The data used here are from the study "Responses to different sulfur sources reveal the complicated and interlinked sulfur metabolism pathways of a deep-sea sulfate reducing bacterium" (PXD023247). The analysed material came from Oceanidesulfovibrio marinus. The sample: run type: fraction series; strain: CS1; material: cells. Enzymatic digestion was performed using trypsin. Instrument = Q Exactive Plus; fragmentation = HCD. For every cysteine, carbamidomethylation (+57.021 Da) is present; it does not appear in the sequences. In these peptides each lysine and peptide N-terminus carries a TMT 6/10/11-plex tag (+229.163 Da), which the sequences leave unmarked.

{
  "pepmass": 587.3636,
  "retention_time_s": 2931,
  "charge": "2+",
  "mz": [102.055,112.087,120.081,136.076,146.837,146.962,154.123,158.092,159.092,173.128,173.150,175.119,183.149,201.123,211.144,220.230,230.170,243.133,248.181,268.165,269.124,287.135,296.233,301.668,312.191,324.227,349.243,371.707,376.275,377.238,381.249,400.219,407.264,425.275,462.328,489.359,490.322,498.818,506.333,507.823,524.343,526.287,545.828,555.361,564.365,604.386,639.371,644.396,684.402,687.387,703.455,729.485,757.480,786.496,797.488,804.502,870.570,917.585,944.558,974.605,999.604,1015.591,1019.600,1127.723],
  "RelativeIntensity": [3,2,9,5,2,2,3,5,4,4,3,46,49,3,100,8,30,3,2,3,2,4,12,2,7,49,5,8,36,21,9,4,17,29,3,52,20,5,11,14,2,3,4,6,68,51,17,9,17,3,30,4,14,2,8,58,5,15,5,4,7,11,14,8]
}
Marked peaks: 102.055 (imm E), 112.087 (imm R-NH3), 120.081 (imm F), 158.092 (y1-NH3), 175.119 (y1), 230.170 (whole tag), 287.135 (y2-NH3), 349.243 (a1), 377.238 (b1), 400.219 (y3-NH3), 462.328 (a2), 490.322 (b2), 644.396 (b4), 684.402 (y6), 729.485 (a5), 757.480 (b5), 797.488 (y7), 870.570 (b6), 999.604 (b7)
Peptide: FLPGILER, 99%
Formula: C53[13C]4H93N12[15N]O13
Monoisotopic mass: 1172.7120 Da
Error: +0.5 ppm
Protein match: LysR family transcriptional regulator (DQK91_17605, A0A6P1ZCC3)
Location: 105-112
Specificity: one end was not made by the enzyme